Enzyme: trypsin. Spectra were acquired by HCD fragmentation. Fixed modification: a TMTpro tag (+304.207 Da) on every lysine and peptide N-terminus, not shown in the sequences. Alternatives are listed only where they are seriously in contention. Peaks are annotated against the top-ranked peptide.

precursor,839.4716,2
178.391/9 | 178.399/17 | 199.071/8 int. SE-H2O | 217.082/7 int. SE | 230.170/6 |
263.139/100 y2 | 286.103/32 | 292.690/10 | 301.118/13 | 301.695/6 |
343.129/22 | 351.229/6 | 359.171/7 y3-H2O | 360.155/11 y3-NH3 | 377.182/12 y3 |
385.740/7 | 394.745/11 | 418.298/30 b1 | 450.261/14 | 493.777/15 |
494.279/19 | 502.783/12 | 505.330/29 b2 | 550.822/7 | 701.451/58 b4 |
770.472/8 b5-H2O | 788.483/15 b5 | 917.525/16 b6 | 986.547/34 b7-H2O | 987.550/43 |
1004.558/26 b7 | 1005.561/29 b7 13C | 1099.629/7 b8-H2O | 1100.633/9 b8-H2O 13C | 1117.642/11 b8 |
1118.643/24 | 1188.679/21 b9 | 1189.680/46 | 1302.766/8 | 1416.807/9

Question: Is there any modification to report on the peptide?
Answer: No, none to report.

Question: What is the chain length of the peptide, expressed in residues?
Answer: A total of 13 residues.

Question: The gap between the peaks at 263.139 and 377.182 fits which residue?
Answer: The observed gap, 114.043, agrees with the residue mass of asparagine (N), 114.043.

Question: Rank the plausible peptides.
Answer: ISPVSESLAINPF, probability 0.99